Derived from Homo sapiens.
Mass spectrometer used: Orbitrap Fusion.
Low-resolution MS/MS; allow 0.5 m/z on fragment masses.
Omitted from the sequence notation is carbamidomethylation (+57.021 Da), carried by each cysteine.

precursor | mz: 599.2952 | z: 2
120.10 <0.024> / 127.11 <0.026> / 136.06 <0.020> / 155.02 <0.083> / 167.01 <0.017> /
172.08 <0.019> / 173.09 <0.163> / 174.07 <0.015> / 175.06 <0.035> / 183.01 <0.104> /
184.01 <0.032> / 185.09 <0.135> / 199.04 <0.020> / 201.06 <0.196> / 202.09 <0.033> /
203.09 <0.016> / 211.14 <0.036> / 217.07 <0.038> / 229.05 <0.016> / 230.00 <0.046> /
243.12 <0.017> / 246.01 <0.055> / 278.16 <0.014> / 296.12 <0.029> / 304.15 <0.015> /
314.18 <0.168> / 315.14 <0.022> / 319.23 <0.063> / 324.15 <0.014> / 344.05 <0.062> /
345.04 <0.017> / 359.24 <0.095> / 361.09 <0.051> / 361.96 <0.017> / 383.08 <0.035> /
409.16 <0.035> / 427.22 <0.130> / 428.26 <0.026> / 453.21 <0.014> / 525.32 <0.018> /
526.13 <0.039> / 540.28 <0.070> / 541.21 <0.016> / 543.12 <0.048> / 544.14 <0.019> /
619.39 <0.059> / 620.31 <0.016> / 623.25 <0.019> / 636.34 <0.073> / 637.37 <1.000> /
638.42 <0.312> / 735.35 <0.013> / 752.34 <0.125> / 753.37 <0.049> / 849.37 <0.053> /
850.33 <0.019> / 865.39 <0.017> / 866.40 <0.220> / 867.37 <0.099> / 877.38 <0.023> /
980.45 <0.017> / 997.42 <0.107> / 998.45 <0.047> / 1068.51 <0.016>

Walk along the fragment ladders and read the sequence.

Precursor neutral mass is 1196.576 Da (m/z 599.2952, charge state 2+).

From the C-terminus, the y series, with water plus one proton (19.018) as its origin:
y? 185.09: +166.07 = a gap that this step does not resolve
y? 314.18: +129.09 = E
y? 427.22: +113.04 = L/I
y? 540.28: +113.06 = L/I
y? 637.37: +97.09 = P
y? 752.34: +114.97 = D
y? 866.40: +114.06 = N
y? 997.42: +131.02 = M
From the last y ion up to MH+: 200.16 = a gap that could be A + E, or L/I + S, or T + V

Result: [200.16 Da]MNDPLLE[166.07 Da], incomplete where a mass is shown. Read L as L or I.

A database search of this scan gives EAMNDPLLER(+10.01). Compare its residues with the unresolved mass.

EA accounts for the 200.16 gap (calc. 200.080).
R(+10.01) accounts for the 166.07 gap (calc. 166.109).
Calculated mass 1196.573 Da; observed 1196.576 Da.

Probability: 99%
Annotated peaks:
a2	173.09
b2-H2O	183.01
y1	185.09
b2	201.06
y2-H2O	296.12
y2	314.18
y5++	319.23
y3-H2O	409.16
y3	427.22
y4	540.28
y4 isotope	541.21
b5-H2O	543.12
y5-H2O	619.39
y5	637.37
y5 isotope	638.42
y6	752.34
y7-NH3	849.37
y7-NH3 isotope	850.33
y7	866.40
y8	997.42
y8 isotope	998.45